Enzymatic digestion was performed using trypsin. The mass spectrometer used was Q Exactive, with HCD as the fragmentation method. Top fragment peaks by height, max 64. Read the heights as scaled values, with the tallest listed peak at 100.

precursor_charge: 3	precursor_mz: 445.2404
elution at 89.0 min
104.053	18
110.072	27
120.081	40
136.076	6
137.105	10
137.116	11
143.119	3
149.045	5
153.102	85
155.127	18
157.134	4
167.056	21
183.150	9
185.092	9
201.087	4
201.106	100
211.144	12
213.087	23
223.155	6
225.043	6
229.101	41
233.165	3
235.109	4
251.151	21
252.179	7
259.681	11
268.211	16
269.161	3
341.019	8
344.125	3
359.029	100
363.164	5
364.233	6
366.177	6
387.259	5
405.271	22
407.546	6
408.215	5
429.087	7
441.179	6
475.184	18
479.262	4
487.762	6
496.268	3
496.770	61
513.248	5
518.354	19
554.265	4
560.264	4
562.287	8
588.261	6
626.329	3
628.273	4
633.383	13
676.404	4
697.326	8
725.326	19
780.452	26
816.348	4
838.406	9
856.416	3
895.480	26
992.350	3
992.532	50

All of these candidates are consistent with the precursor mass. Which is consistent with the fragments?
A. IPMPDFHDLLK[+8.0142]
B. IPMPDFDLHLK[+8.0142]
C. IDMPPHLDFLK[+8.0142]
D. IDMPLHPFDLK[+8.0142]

Option: B; peptide: IPMPDFDLHLK[+8.0142]. Matched b and y ions by option: 11 for A, 13 for B, 4 for C and 2 for D.

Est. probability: 99%
Labelled peaks: 155.127 [y1], 268.211 [y2], 405.271 [y3], 518.354 [y4], 259.681 [y4 2+], 633.383 [y5], 780.452 [y6], 895.480 [y7], 992.532 [y8], 496.770 [y8 2+], 562.287 [y9 2+], 407.546 [y10 3+], 211.144 [b2], 554.265 [b5], 137.116 [y1-H2O], 387.259 [y3-H2O], 487.762 [y8-H2O 2+], 183.150 [a2], 364.233 [int LHL], 366.177 [int DLH], 441.179 [int PMPD], 475.184 [int PDFD], 479.262 [int DLHL], 513.248 [int FDLH], 725.326 [int PDFDLH], 104.053 [imm(M)], 110.072 [imm(H)], 120.081 [imm(F)]